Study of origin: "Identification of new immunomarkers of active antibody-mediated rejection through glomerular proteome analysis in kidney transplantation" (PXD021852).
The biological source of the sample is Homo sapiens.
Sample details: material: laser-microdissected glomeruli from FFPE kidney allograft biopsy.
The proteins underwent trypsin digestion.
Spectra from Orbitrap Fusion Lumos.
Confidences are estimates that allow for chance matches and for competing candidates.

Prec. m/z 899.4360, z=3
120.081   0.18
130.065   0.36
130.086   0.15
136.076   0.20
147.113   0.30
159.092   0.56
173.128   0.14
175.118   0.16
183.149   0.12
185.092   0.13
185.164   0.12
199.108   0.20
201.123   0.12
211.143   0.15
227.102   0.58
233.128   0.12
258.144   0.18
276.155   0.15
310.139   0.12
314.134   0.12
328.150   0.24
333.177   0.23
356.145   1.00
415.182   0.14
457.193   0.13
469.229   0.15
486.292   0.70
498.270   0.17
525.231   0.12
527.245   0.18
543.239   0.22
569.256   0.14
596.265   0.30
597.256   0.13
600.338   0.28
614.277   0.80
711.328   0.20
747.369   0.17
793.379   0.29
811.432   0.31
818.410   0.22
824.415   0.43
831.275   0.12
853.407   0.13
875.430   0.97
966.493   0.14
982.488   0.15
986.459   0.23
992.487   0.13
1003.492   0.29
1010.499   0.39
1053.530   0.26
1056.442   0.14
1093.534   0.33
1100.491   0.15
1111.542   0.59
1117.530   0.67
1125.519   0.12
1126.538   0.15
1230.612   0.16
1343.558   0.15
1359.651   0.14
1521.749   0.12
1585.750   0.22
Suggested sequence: SPETQAPLWTPEEINQGAM[+15.9949]NPLEK [near certain]
Chemical formula: C117H182N30O41S
Cleavages seen: 20 of 23
From protein: Nestin (NES, P48681)
Taxon: Homo sapiens
Precursor neutral mass: 2695.286 Da
Order not shown by the fragments: S1-P2, P11-E12, P21-L22
Fragment matches: 130.09 y1-NH3; 147.11 y1; 159.09 immonium W; 183.15 PL-CO internal; 185.09 b2; 199.11 TP internal; 211.14 PL internal; 227.10 PE internal; 258.14 y2-H2O; 276.16 y2; 310.14 PET-H2O internal; 314.13 b3; 328.15 PET internal; 356.15 PEE internal; 415.18 b4; 457.19 TPEE internal; 469.23 PEEI internal; 486.29 y4; 498.27 PLWT internal; 525.23 b5-H2O; 527.25 PETQA internal; 543.24 b5; 596.27 b6-H2O; 597.26 b6-NH3; 600.34 y5; 614.28 b6; 711.33 b7; 747.37 y6; 793.38 y14++; 811.43 y8-CH4SO; 818.41 y7; 824.42 b8; 875.43 y8; 986.46 y9-NH3; 992.49 b9-H2O; 1003.49 y9; 1010.50 b9; 1053.53 y10-CH4SO; 1093.53 b10-H2O; 1111.54 b10; 1117.53 y10; 1230.61 y11; 1359.65 y12; 1521.75 y14-CH4SO; 1585.75 y14